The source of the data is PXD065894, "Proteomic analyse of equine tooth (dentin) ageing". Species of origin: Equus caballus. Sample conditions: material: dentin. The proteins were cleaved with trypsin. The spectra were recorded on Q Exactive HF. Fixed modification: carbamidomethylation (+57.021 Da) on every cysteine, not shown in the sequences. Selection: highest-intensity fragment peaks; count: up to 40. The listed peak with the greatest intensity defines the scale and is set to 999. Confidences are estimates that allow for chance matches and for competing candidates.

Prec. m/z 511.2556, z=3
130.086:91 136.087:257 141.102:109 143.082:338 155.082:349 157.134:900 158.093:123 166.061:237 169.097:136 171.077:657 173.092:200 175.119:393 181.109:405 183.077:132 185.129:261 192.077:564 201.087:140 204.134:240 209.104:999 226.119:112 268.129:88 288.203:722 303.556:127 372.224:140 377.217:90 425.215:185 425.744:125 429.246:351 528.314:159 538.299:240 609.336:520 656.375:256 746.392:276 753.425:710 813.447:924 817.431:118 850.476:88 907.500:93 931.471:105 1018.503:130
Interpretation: ALEAESNAHAIYSR
Estimated confidence: near certain, 99%
Modifications: none
Elemental formula: C65H102N20O23
Calculated mass: 1530.7427 Da
Share of listed intensity explained: 27%
Bonds covered: 9 of 13
Protein: Semaphorin 3E (SEMA3E, F7DIP3)
Precursor neutral mass: 1530.745 Da
Residues whose order the peaks leave open: A1-L2, E3-E5, Y12-S13
Assignments: a2 = 157.134, y5 = 609.336, y1 = 175.119, y6 = 746.392, b2 = 185.129, y4 = 538.299, y3 = 425.215, y9 = 1018.503, y1-NH3 = 158.093, y7 = 817.431, y8 = 931.471